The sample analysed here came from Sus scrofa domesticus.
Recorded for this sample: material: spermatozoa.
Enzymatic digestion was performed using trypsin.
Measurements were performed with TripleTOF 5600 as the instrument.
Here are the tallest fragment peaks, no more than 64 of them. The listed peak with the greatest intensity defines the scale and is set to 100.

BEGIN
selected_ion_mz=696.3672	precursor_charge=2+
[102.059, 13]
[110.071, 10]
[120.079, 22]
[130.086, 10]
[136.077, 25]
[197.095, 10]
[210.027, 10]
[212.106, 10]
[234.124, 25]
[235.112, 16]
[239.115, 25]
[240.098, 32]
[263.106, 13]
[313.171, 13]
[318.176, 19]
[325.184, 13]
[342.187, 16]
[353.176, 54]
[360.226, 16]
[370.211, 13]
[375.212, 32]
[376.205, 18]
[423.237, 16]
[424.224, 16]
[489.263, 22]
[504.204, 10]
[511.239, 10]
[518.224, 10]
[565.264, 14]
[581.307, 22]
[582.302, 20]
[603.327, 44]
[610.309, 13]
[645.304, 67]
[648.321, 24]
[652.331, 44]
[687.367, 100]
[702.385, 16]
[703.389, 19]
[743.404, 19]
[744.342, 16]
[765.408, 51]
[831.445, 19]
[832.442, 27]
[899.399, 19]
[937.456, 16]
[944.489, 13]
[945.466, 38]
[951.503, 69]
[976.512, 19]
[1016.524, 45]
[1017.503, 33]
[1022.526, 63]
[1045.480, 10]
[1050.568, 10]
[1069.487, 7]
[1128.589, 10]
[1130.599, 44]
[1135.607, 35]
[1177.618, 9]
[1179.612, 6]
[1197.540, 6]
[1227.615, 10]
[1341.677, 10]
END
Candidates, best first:
1. QQLAWLYENVK	99%
Chemical formula: C65H98N16O18 | Monoisotopic mass: 1390.7245 Da | Mass error: -3.3 ppm | Share of listed intensity explained: 41% | Backbone bonds with an ion: 7 of 10 | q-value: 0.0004 | Precursor neutral mass: 1390.720 Da | Stretches of unproven order: N9-K11
Matched peaks: 687.367 [parent-H2O++], 951.503 [y7], 1022.526 [y8], 353.176 [b3-NH3], 765.408 [y6], 652.331 [y5], 1135.607 [y9], 240.098 [b2-NH3], 136.077 [Imm-Y], 239.115 [b2-H2O], 489.263 [y4], 424.224 [b4-NH3], 360.226 [y3], 423.237 [b4-H2O], 610.309 [b5-NH3], 370.211 [b3], 130.086 [y1-NH3], 1227.615 [b10-H2O]